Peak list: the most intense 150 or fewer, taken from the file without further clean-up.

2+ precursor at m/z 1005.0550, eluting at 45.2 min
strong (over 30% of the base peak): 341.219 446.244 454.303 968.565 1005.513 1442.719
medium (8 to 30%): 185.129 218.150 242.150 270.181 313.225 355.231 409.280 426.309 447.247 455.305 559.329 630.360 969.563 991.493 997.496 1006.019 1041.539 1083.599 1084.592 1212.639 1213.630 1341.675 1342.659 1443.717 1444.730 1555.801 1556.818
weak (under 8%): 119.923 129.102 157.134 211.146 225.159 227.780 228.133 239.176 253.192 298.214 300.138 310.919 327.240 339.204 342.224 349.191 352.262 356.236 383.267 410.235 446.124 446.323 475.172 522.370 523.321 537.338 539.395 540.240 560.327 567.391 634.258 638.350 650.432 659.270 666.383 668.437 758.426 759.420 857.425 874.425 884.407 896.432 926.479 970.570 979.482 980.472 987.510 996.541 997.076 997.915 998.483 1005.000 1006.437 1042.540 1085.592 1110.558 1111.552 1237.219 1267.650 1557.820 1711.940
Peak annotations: [(218.150, "y2 +AK"), (349.191, "y3 +M"), (446.244, "y4 +P"), (559.329, "y5 +L"), (630.360, "y6 +A"), (758.426, "y7 +Q"), (968.565, "y9 +PL"), (1083.599, "y10 +D"), (1212.639, "y11 +E"), (1341.675, "y12 +E"), (1442.719, "y13 +T"), (1555.801, "y14 +L"), (185.129, "b2 +IA"), (298.214, "b3 +I"), (355.231, "b4 +G"), (454.303, "b5 +V"), (567.391, "b6 +L"), (668.437, "b7 +T"), (1041.539, "b10 +EED"), (129.102, "y1-H2O"), (650.432, "b7-H2O"), (157.134, "a2"), (327.240, "a4"), (426.309, "a5"), (539.395, "a6"), (996.541, "parent-NH3^2"), (211.146, "internal PL"), (242.150, "internal LQ"), (270.181, "internal IGV"), (300.138, "internal PMA"), (339.204, "internal PLQ"), (341.219, "internal AIGV"), (383.267, "internal IGVL"), (475.172, "internal TEED"), (523.321, "internal PLQAL"), (342.224, "internal AIGV isotope"), (356.236, "b4 isotope"), (447.247, "y4 isotope"), (455.305, "b5 isotope"), (969.563, "y9 isotope"), (970.570, "y9 2nd isotope"), (1042.540, "b10 isotope"), (1443.717, "y13 isotope"), (1444.730, "y13 2nd isotope")]
Putative IDs:
1. IAIGVLTEEDPLQALPMAK	0.99
PTMs: none; Theoretical neutral mass: 2008.0915 Da; Explained intensity: 66%; Bond coverage: 15 of 18; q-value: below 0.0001; Protein's organism: Cellulophaga lytica; Precursor neutral mass: 2008.095 Da; Stretches of unproven order: I1-A2, P11-L12, A18-K19

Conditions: Organisms in this study: Cellulophaga lytica and Pseudosulfitobacter pseudonitzschiae. Sample details: material: cells from agar colonies; medium: RMAR agar (1.2% agar). The proteins were cleaved with trypsin. Acquired on Orbitrap Exploris 480 with HCD.